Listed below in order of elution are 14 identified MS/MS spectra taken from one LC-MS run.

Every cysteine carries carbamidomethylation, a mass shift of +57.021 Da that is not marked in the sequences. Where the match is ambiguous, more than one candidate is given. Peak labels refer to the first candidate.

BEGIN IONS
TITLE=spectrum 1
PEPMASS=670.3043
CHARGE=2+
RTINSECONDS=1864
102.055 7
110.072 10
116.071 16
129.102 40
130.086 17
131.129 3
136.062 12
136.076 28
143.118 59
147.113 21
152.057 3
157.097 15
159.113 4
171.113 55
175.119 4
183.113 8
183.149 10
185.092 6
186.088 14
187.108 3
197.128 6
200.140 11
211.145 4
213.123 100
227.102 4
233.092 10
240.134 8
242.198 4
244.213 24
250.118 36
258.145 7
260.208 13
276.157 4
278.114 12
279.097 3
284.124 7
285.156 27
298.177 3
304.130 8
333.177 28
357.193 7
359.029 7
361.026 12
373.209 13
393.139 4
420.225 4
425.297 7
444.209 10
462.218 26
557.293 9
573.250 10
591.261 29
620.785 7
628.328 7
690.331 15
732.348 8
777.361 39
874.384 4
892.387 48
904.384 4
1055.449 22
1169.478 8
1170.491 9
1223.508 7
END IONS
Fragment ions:
- immonium E, 102.055
- y(1)-H2O, 129.102
- y(1)-NH3, 130.086
- immonium Y, 136.076
- a(2), 143.118
- y(1), 147.113
- int(SV-CO), 159.113
- b(2), 171.113
- int(AN), 186.088
- int(SV), 187.108
- int(NY-CO), 250.118
- y(2)-H2O, 258.145
- y(2), 276.157
- int(NY), 278.114
- int(YD), 279.097
- b(3), 285.156
- y(3), 333.177
- int(NYD), 393.139
- y(4)-H2O, 444.209
- y(4), 462.218
- y(5)-H2O, 573.250
- y(5), 591.261
- y(6), 690.331
- y(7), 777.361
- y(8)-H2O, 874.384
- y(8), 892.387
- y(9), 1055.449
- y(11)-NH3, 1223.508
Assignment: VANYDSVEEGEK, probability 99%
Modifications: none
Chemical formula: C56H86N14O24
Intensity explained: 60%
Cleavages seen: 10 of 11
Protein: Peroxisomal multifunctional enzyme type 2 (HSD17B4, P51659)
Order not fixed by the main ion series: V1-A2

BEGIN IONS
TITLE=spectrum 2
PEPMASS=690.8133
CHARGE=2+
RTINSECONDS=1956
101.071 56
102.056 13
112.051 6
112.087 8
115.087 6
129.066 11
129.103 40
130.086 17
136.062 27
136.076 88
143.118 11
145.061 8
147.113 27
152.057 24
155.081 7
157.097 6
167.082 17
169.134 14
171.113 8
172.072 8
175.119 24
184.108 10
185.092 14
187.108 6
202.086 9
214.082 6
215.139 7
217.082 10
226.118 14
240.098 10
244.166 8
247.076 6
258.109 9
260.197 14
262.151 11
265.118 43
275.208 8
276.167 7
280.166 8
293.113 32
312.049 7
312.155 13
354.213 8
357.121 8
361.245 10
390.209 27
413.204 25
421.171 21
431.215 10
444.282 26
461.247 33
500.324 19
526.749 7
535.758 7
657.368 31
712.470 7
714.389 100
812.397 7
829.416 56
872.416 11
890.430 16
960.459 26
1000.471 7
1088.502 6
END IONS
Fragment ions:
- immonium Q, 101.071
- immonium E, 102.056
- immonium R-NH3, 112.087
- int(AG), 129.066
- immonium Y, 136.076
- int(VA-CO), 143.118
- int(GP), 155.081
- int(VA), 171.113
- y(1), 175.119
- int(EQ-H2O), 240.098
- int(MN[Deamidated]), 247.076
- int(EQ), 258.109
- y(2), 262.151
- a(2), 265.118
- b(2), 293.113
- y(4), 390.209
- b(3), 421.171
- y(5), 461.247
- y(11)-H2O(2+), 535.758
- y(7), 657.368
- y(8), 714.389
- y(9)-NH3, 812.397
- y(9), 829.416
- y(10), 960.459
Assignment: YEQMN[Deamidated]GPVAGASR, probability 99%
Modifications: deamidation on N5
Chemical formula: C57H89N17O21S
Intensity explained: 56%
Cleavages seen: 9 of 12
Protein: Elongation factor 1-delta (EEF1D, P29692)
Order not fixed by the main ion series: Y1-E2, P7-V8, G10-A11

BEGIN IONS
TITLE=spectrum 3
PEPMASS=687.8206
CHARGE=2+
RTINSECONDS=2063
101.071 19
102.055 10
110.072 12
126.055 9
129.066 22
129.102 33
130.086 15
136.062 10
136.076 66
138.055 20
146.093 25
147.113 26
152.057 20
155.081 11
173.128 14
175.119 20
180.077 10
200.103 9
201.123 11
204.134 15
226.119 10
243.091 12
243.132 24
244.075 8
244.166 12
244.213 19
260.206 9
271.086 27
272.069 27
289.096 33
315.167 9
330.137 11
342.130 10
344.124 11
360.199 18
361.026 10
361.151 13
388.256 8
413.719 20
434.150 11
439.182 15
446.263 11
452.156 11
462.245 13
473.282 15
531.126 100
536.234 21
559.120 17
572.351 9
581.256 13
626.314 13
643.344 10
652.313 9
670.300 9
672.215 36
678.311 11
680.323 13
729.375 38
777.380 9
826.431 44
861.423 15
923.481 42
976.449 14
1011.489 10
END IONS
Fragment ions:
- a(1), 101.071
- immonium E, 102.055
- y(1)-H2O, 129.102
- y(1)-NH3, 130.086
- immonium Y, 136.076
- y(1), 147.113
- b(2)-H2O, 271.086
- b(2)-NH3, 272.069
- b(2), 289.096
- int(PED), 342.130
- y(4), 388.256
- y(8)(2+), 413.719
- b(3)-H2O, 434.150
- int(PPED), 439.182
- b(3), 452.156
- y(9)(2+), 462.245
- int(PPPED), 536.234
- int(PPEDAA), 581.256
- y(7), 729.375
- y(8), 826.431
- y(9), 923.481
Assignment: QCYPPPEDAAVK, probability 99%
Modifications: only the fixed ones
Chemical formula: C60H91N15O20S
Intensity explained: 43%
Cleavages seen: 6 of 11
Protein: AP-2 complex subunit alpha-1 (AP2A1, O95782)
Order not fixed by the main ion series: Q1-C2, P6-D8, A9-V11
Probably co-isolated: EAAQDCEVLGQR, 2+, precursor 688.32. Ions: y(1) 175.119, y(3) 360.199, y(4) 473.282, y(5) 572.351, y(7) 861.423, y(8) 976.449

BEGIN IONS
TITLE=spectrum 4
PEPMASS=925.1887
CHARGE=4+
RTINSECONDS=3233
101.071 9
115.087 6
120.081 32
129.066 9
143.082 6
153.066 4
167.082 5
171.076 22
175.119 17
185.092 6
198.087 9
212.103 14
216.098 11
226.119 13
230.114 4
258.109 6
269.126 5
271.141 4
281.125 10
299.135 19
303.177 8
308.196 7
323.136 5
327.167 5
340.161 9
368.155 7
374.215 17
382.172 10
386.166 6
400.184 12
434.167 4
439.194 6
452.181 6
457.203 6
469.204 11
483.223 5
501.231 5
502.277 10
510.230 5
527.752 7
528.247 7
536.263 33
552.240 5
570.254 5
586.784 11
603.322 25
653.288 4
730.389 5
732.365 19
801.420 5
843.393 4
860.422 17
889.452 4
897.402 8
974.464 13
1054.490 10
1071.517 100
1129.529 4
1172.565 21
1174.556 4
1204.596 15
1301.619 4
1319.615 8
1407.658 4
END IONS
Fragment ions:
- a(2), 101.071
- int(AA-CO), 115.087
- immonium F, 120.081
- b(2), 129.066
- int(AA), 143.082
- int(PS-H2O), 167.082
- y(1), 175.119
- int(PS), 185.092
- b(3)-H2O, 198.087
- int(PN), 212.103
- b(3), 216.098
- int(PQ), 226.119
- int(QT), 230.114
- int(QE), 258.109
- b(4)-H2O, 299.135
- y(2), 303.177
- int(PPL), 308.196
- int(PQT), 327.167
- int(PNQ), 340.161
- y(3), 374.215
- b(5)-H2O, 386.166
- int(TPSN), 400.184
- b(6)-H2O, 457.203
- int(PNQE), 469.204
- int(PQTSS), 501.231
- y(4), 502.277
- y(9)-NH3(2+), 527.752
- b(7)-H2O, 528.247
- y(9)(2+), 536.263
- int(PNQET), 570.254
- y(10)(2+), 586.784
- y(5), 603.322
- y(6), 732.365
- y(7)-NH3, 843.393
- y(7), 860.422
- b(10), 897.402
- y(8), 974.464
- y(9)-NH3, 1054.490
- y(9), 1071.517
- y(10), 1172.565
- b(13), 1204.596
- y(11)-H2O, 1301.619
Assignment: GASTSAAVDHPPLPQTSSSTPSNTSFTPNQETQAQR, probability 90%
Modifications: none
Chemical formula: C153H241N47O60
Intensity explained: 80%
Cleavages seen: 14 of 35
Protein: Myeloid cell nuclear differentiation antigen (MNDA, P41218)
Order not fixed by the main ion series: G1-A2, T4-H10, P11-L13, P14-F26

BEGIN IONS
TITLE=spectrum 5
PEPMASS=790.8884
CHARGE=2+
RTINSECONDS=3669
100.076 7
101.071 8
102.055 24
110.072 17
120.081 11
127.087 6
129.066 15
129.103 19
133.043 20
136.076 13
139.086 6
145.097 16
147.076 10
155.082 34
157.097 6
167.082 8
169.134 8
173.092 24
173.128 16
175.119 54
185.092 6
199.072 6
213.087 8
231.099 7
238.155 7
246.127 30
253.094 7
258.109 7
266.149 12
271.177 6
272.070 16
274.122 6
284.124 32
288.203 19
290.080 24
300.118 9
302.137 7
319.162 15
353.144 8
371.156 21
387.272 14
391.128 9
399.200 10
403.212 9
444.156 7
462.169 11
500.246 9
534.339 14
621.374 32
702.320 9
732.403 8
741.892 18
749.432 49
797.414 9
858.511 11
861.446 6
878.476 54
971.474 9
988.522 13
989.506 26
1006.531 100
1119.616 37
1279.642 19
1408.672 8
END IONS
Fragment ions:
- immonium Q, 101.071
- immonium E, 102.055
- immonium F, 120.081
- immonium C(cam), 133.043
- a(2), 145.097
- b(2)-H2O, 155.082
- b(2), 173.092
- y(1), 175.119
- int(TE-H2O), 213.087
- int(TE), 231.099
- int(CI-CO), 246.127
- int(QE), 258.109
- y(2)-NH3, 271.177
- int(EC-H2O), 272.070
- int(CI), 274.122
- b(3)-H2O, 284.124
- y(2), 288.203
- int(EC), 290.080
- b(3), 302.137
- y(3), 387.272
- int(TEC), 391.128
- b(4)-H2O, 444.156
- b(4), 462.169
- y(4), 534.339
- y(5), 621.374
- y(6)-NH3, 732.403
- y(6), 749.432
- y(7)-NH3, 861.446
- y(7), 878.476
- y(8)-H2O, 988.522
- y(8)-NH3, 989.506
- y(8), 1006.531
- y(9), 1119.616
- y(10), 1279.642
Assignment: ATECIQEQSFVIR, probability 99%
Modifications: only the fixed ones
Chemical formula: C67H109N19O23S
Intensity explained: 70%
Cleavages seen: 11 of 12
Protein: Integrin beta-2 (ITGB2, P05107)
Order not fixed by the main ion series: A1-T2

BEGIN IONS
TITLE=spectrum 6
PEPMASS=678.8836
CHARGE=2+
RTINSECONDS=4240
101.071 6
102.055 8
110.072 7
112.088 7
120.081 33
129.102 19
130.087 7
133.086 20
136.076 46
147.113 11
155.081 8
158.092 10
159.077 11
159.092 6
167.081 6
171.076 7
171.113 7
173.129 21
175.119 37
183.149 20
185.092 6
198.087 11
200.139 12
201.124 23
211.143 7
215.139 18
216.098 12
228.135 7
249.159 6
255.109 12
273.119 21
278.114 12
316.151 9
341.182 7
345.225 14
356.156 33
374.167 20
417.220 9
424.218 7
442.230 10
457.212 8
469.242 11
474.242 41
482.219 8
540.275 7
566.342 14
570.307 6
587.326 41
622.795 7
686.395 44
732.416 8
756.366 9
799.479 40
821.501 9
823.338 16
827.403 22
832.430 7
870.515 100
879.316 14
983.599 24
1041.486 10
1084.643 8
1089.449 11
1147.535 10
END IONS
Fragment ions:
- immonium R-NH3, 112.088
- y(1)-NH3, 158.092
- b(2), 159.077
- int(LG), 171.113
- y(1), 175.119
- int(NT-H2O), 198.087
- int(TI), 215.139
- int(NT), 216.098
- int(LGG), 228.135
- b(3)-H2O, 255.109
- b(3), 273.119
- b(4)-H2O, 356.156
- b(4), 374.167
- y(5), 417.220
- y(6)-NH3, 457.212
- b(5)-H2O, 469.242
- y(6), 474.242
- b(6)-H2O, 540.275
- y(7), 587.326
- y(8), 686.395
- y(9), 799.479
- y(10), 870.515
- y(11), 983.599
- y(12), 1084.643
Assignment: TGNTIALVLGGGGAR, probability 99%
Modifications: none
Chemical formula: C57H101N19O19
Intensity explained: 53%
Cleavages seen: 10 of 14
Protein: Patatin-like phospholipase domain-containing protein 6 (PNPLA6, Q8IY17)
Order not fixed by the main ion series: T1-G2, G11-A14

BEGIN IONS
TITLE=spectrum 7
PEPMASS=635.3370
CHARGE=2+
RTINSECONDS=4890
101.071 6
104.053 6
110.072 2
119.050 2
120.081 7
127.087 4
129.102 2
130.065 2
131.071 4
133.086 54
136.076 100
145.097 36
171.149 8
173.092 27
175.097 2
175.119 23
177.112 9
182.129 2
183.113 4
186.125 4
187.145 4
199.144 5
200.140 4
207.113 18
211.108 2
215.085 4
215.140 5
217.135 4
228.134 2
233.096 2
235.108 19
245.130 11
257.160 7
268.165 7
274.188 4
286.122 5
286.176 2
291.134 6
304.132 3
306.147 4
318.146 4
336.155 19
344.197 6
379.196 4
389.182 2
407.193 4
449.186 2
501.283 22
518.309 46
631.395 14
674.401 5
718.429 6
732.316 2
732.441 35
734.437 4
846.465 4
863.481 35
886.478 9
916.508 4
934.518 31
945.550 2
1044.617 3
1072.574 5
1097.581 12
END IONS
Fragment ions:
- immonium M, 104.053
- immonium F, 120.081
- immonium Y, 136.076
- a(2), 145.097
- b(2), 173.092
- y(1), 175.119
- int(TI-CO), 187.145
- int(AY-CO), 207.113
- int(MT-H2O), 215.085
- int(TI), 215.140
- int(PF-CO), 217.135
- int(MT), 233.096
- int(AY), 235.108
- int(PF), 245.130
- y(2)-NH3, 257.160
- y(2), 274.188
- int(AMT-H2O), 286.122
- int(AMT), 304.132
- int(AYA), 306.147
- b(3)-H2O, 318.146
- b(3), 336.155
- int(PFV), 344.197
- a(4), 379.196
- b(4)-H2O, 389.182
- b(4), 407.193
- y(4)-NH3, 501.283
- y(4), 518.309
- y(5), 631.395
- y(6), 732.441
- y(7), 863.481
- y(8)-H2O, 916.508
- y(8), 934.518
- y(9), 1097.581
Assignment: TAYAMTIPFVR, probability 99%
Modifications: none
Chemical formula: C59H92N14O15S
Intensity explained: 75%
Cleavages seen: 8 of 10
Protein: Trifunctional enzyme subunit alpha, mitochondrial (HADHA, P40939)
Order not fixed by the main ion series: T1-A2, P8-F9

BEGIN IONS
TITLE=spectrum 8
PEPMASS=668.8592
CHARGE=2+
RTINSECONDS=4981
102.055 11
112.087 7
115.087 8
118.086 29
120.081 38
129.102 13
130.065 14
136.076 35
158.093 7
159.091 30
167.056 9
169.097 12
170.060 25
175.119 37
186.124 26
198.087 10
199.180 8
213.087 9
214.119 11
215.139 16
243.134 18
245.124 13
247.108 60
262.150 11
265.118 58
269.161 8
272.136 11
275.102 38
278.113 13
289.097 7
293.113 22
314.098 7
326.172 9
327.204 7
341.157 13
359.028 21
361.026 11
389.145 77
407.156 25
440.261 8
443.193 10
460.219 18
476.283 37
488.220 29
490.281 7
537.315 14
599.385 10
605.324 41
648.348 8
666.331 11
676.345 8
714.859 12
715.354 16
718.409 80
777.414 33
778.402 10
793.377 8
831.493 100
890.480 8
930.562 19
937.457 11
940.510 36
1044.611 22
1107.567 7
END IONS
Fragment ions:
- a(1), 102.055
- immonium R-NH3, 112.087
- immonium Y, 136.076
- y(1)-NH3, 158.093
- y(1), 175.119
- int(NV-CO), 186.124
- int(NV), 214.119
- int(TL), 215.139
- int(LE), 243.134
- y(2)-NH3, 245.124
- y(2), 262.150
- a(2), 265.118
- b(2)-H2O, 275.102
- int(YN), 278.113
- b(2), 293.113
- int(NVL), 327.204
- b(3)-H2O, 389.145
- b(3), 407.156
- y(4), 476.283
- y(5), 605.324
- y(6), 718.409
- y(7), 831.493
- y(8), 930.562
- y(9), 1044.611
Assignment: EYNVLLETLSR, probability 99%
Modifications: none
Chemical formula: C59H97N15O20
Intensity explained: 54%
Cleavages seen: 8 of 10
Protein: Alpha-2-macroglobulin receptor-associated protein (LRPAP1, P30533)
Order not fixed by the main ion series: E1-Y2, T8-L9

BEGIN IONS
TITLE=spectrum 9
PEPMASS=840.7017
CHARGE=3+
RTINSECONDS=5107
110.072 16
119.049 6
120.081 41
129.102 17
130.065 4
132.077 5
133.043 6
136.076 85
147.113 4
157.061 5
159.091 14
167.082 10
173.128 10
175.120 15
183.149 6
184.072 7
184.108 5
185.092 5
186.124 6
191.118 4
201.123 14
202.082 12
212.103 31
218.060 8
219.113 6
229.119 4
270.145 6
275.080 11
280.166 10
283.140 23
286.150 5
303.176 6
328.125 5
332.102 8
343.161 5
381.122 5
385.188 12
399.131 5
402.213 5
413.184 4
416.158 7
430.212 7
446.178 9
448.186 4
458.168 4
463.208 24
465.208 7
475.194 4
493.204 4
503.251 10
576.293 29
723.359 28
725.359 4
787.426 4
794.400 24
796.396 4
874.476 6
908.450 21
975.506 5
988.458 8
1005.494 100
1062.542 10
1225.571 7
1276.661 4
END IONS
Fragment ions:
- immonium F, 120.081
- immonium C(cam), 133.043
- immonium Y, 136.076
- immonium W, 159.091
- y(1), 175.120
- b(2)-H2O, 184.072
- int(PN-CO), 184.108
- int(AF-CO), 191.118
- int(DI-CO), 201.123
- b(2), 202.082
- int(PN), 212.103
- int(CG), 218.060
- int(AF), 219.113
- int(DI), 229.119
- int(NC), 275.080
- int(PNA), 283.140
- y(2)-NH3, 286.150
- y(2), 303.176
- b(4)-H2O, 328.125
- int(NCG), 332.102
- int(NDI), 343.161
- int(CGY), 381.122
- int(WND), 416.158
- y(3)-NH3, 446.178
- y(3), 463.208
- a(5), 465.208
- b(5)-H2O, 475.194
- b(5), 493.204
- y(8)(2+), 503.251
- y(4), 576.293
- y(5), 723.359
- y(6), 794.400
- y(7), 908.450
- y(8)-NH3, 988.458
- y(8), 1005.494
- y(10), 1225.571
Assignment: SNSGFWNDINCGYPNAFICQR, probability 99%
Modifications: only the fixed ones
Chemical formula: C109H154N32O34S2
Intensity explained: 76%
Cleavages seen: 11 of 20
Protein: Macrophage mannose receptor 1 (MRC1, P22897)
Order not fixed by the main ion series: S1-N2, S3-F5, W6-C11, G12-Y13

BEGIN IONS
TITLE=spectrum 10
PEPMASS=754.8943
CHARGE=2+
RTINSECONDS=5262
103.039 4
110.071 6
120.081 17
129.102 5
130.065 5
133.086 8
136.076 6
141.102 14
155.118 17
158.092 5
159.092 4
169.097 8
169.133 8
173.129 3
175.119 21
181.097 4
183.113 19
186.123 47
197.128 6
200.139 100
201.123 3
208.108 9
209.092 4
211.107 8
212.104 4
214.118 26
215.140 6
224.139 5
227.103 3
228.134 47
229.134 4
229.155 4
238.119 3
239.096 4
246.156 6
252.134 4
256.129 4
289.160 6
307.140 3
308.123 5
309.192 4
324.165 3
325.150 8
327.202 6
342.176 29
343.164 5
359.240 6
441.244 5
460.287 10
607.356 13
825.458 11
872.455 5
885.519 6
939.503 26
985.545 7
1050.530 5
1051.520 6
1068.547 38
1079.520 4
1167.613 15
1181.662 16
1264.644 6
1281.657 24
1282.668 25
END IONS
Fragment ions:
- immonium F, 120.081
- y(1)-NH3, 158.092
- y(1), 175.119
- int(NV-CO), 186.123
- int(TL-H2O), 197.128
- a(2), 200.139
- b(2)-NH3, 211.107
- int(NV), 214.118
- int(TL), 215.140
- b(2), 228.134
- y(2), 246.156
- b(3)-H2O, 324.165
- b(3)-NH3, 325.150
- int(INV), 327.202
- b(3), 342.176
- int(NVE), 343.164
- y(3), 359.240
- b(4), 441.244
- y(4), 460.287
- y(5), 607.356
- y(7), 825.458
- y(8), 939.503
- y(9)-H2O, 1050.530
- y(9)-NH3, 1051.520
- y(9), 1068.547
- y(10), 1167.613
- y(11), 1281.657
- y(11) 13C, 1282.668
Assignment: NINVENAFFTLAR, probability 99%
Modifications: none
Chemical formula: C68H105N19O20
Intensity explained: 70%
Cleavages seen: 10 of 12
Protein: Ras-related protein Rab-8A (RAB8A, P61006)
Order not fixed by the main ion series: N1-I2, A7-F8

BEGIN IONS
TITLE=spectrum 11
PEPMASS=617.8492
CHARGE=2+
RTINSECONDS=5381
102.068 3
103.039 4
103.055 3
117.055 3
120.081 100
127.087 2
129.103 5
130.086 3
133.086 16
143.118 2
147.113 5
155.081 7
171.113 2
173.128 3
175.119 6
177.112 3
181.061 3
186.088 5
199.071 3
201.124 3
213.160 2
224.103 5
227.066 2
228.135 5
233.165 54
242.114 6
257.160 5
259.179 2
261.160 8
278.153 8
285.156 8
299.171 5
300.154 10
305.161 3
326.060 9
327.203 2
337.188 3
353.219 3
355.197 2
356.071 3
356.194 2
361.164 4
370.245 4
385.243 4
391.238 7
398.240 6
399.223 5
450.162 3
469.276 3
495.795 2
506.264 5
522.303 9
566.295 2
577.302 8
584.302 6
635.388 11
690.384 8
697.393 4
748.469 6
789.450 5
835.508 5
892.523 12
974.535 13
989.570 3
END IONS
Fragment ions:
- immonium F, 120.081
- y(1)-H2O, 129.103
- y(1)-NH3, 130.086
- int(LG-CO), 143.118
- y(1), 147.113
- int(LG), 171.113
- int(GGA), 186.088
- int(VL), 213.160
- int(LGG), 228.135
- a(2), 233.165
- b(2), 261.160
- y(2), 278.153
- int(GGAV), 285.156
- int(LGGA), 299.171
- int(LAD), 300.154
- y(3), 391.238
- int(VLAD), 399.223
- y(4), 506.264
- y(5), 577.302
- y(6), 690.384
- y(7), 789.450
- y(10), 974.535
Assignment: FLGGAVLADIMK, probability 99%
Modifications: none
Chemical formula: C57H95N13O15S
Intensity explained: 59%
Cleavages seen: 8 of 11
Protein: Actin-related protein 2 (ACTR2, P61160)
Order not fixed by the main ion series: F1-L2, G3-A5
Probably co-isolated: EDPGSLLSLFR, 2+, precursor 617.33. Ions: y(1) 175.119, y(4) 522.303, y(5) 635.388, y(6) 748.469, y(7) 835.508, y(8) 892.523, y(9) 989.570

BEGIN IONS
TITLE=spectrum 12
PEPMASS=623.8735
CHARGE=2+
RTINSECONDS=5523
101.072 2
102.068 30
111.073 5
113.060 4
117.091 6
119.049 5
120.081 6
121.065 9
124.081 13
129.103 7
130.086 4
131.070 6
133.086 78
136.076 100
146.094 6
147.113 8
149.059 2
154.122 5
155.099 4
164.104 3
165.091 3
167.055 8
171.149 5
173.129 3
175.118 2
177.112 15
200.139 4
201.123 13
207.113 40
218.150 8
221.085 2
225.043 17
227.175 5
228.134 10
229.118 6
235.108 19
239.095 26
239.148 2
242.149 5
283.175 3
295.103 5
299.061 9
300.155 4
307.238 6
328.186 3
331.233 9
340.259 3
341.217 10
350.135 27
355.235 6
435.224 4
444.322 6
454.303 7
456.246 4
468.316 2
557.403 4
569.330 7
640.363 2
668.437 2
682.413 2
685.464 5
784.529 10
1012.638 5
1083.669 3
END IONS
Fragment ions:
- immonium Q, 101.072
- y(1)-H2O, 129.103
- y(1)-NH3, 130.086
- immonium Y, 136.076
- y(1), 147.113
- y(2)-H2O, 200.139
- y(2)-NH3, 201.123
- a(2), 207.113
- y(2), 218.150
- int(LL), 227.175
- int(VQ), 228.134
- int(DI), 229.118
- b(2), 235.108
- int(QL), 242.149
- int(ADI), 300.155
- int(DIV), 328.186
- y(3), 331.233
- int(LLL), 340.259
- int(IVQ), 341.217
- b(3), 350.135
- int(QLL), 355.235
- y(4), 444.322
- int(IVQL), 454.303
- int(DIVQ), 456.246
- int(QLLL), 468.316
- y(5), 557.403
- y(6)-NH3, 668.437
- y(6), 685.464
- y(7), 784.529
- y(9), 1012.638
- y(10), 1083.669
Assignment: YADIVQLLLAK, probability 99%
Modifications: none
Chemical formula: C59H99N13O16
Intensity explained: 53%
Cleavages seen: 10 of 10
Protein: Osteoclast-stimulating factor 1 (OSTF1, Q92882)
Order not fixed by the main ion series: none

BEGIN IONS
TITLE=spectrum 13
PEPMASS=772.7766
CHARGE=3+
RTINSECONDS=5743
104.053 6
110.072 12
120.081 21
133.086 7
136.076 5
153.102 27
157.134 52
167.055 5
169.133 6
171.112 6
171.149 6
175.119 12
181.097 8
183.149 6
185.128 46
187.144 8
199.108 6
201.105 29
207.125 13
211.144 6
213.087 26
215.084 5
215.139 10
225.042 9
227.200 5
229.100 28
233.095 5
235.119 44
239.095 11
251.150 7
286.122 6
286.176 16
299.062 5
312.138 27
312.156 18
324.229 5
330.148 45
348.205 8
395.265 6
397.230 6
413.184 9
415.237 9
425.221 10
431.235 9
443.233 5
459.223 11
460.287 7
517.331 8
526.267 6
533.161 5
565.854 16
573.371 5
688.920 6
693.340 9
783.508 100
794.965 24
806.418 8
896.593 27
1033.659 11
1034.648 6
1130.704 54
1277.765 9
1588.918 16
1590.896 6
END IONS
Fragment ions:
- immonium M, 104.053
- immonium H, 110.072
- immonium F, 120.081
- a(2), 157.134
- int(TP-CO), 171.112
- y(1), 175.119
- int(TP-H2O), 181.097
- int(IP-CO), 183.149
- b(2), 185.128
- int(LT-CO), 187.144
- int(TP), 199.108
- int(PM-CO), 201.105
- int(PH-CO), 207.125
- int(IP), 211.144
- int(PD), 213.087
- int(MT-H2O), 215.084
- int(LT), 215.139
- int(PM), 229.100
- int(MT), 233.095
- int(PH), 235.119
- int(HL), 251.150
- b(3), 286.176
- int(TPM-H2O), 312.138
- int(PDV), 312.156
- int(LPL), 324.229
- int(TPM), 330.148
- int(PHL), 348.205
- int(PLIA), 395.265
- int(LTPM), 443.233
- int(PDVF), 459.223
- y(4), 460.287
- y(9)(2+), 517.331
- y(10)(2+), 565.854
- y(5), 573.371
- y(12)(2+), 688.920
- int(PDVFPH), 693.340
- y(7), 783.508
- y(14)(2+), 794.965
- y(8), 896.593
- y(9), 1033.659
- y(10), 1130.704
- y(11), 1277.765
- y(14), 1588.918
Assignment: ALTPMTIPDVFPHLPLIAITR, probability 99%
Modifications: none
Chemical formula: C109H178N26O27S
Intensity explained: 83%
Cleavages seen: 12 of 20
Protein: Lon protease homolog, mitochondrial (LONP1, P36776)
Order not fixed by the main ion series: A1-L2, P4-I7, P8-D9, P15-L16, A18-T20

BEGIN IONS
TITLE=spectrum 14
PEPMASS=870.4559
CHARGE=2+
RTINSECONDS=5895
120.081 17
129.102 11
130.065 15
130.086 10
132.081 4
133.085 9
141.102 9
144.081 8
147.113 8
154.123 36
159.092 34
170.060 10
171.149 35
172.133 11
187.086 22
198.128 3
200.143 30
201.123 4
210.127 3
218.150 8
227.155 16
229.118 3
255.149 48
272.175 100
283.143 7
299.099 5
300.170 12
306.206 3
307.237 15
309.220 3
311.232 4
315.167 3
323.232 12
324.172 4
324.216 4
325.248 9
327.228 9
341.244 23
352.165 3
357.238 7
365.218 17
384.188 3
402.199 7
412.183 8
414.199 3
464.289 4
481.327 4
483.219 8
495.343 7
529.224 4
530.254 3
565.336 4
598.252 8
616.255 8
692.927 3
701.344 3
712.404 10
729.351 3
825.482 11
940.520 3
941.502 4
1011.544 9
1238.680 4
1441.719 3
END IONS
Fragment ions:
- immonium F, 120.081
- y(1)-H2O, 129.102
- y(1)-NH3, 130.086
- y(1), 147.113
- immonium W, 159.092
- y(2)-NH3, 201.123
- y(2), 218.150
- a(2), 272.175
- b(2), 300.170
- y(3), 365.218
- y(4), 464.289
- y(5), 565.336
- b(6)-H2O, 598.252
- y(6), 712.404
- b(7), 729.351
- y(7), 825.482
- y(8), 940.520
- y(9), 1011.544
- y(12), 1238.680
Assignment: WISN[Deamidated]GGLADIFTVFAK, probability 99%
Modifications: deamidation on N4
Chemical formula: C83H122N18O23
Intensity explained: 39%
Cleavages seen: 11 of 15
Protein: Very long-chain specific acyl-CoA dehydrogenase, mitochondrial (ACADVL, P49748)
Order not fixed by the main ion series: W1-I2, S3-N4, G5-L7

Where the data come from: Source species: Homo sapiens. The study characterises protein phosphorylation changes in human primary macrophages infected with influenza A virus (H3N2 Udorn) for 6 hours, compared with uninfected cells. Digested lysates were fractionated by strong cation exchange, and the fractions were phosphopeptide-enriched and analysed by LC-MS/MS. Sample details: material: primary macrophages; treatment: uninfected; time: 6 h; extract: phosphopeptide enrichment (iron affinity); method: Q Exactive positive DDA top10 HCD, 110 min gradient. How were the ions fragmented? By HCD.